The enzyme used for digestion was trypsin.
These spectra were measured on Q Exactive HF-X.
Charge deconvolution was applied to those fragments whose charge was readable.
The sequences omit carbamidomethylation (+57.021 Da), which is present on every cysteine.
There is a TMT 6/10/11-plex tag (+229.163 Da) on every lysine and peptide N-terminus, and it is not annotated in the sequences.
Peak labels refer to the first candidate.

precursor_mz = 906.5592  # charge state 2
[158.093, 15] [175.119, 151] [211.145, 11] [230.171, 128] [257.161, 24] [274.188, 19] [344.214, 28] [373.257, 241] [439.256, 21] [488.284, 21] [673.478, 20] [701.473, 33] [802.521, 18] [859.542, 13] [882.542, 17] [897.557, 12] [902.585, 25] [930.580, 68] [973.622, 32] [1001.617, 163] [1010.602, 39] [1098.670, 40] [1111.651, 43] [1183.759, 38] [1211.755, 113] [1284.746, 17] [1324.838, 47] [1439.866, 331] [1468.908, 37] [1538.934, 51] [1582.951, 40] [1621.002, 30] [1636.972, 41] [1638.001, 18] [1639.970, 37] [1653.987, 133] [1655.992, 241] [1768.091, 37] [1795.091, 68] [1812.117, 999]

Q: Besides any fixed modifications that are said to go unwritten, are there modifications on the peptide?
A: Modifications to report: none.

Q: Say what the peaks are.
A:
175.119	y(1)
274.188	y(2)
373.257	y(3)
488.284	y(4)
882.542	y(8)
1010.602	y(10)
1111.651	y(11)
1468.908	y(12)
344.214	b(1)
701.473	b(2)
802.521	b(3)
859.542	b(4)
930.580	b(5)
1001.617	b(6)
1098.670	b(7)
1211.755	b(8)
1324.838	b(9)
1439.866	b(10)
1538.934	b(11)
1638.001	b(12)
158.093	y(1)-NH3
257.161	y(2)-NH3
673.478	a(2)
902.585	a(5)
973.622	a(6)
1183.759	a(8)
897.557	precursor-H2O(2+)
1812.117	precursor
211.145	internal PI
439.256	internal PIID
230.171	intact tag

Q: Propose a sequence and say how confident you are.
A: NKTGAAPIIDVVR
Certainty: 99%

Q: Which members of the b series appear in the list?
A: b1, b2, b3, b4, b5, b6, b7, b8, b9, b10, b11 and b12.

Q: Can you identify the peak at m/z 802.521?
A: The ion b(3) gives the peak at m/z 802.521; it corresponds to the first 3 residues (NKT), charge 1+.

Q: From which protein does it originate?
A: Large ribosomal subunit protein uL15 (RPL27A, P46776), residues 93 to 105.

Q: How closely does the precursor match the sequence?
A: The theoretical m/z is 906.5590, which gives an error of +0.2 ppm.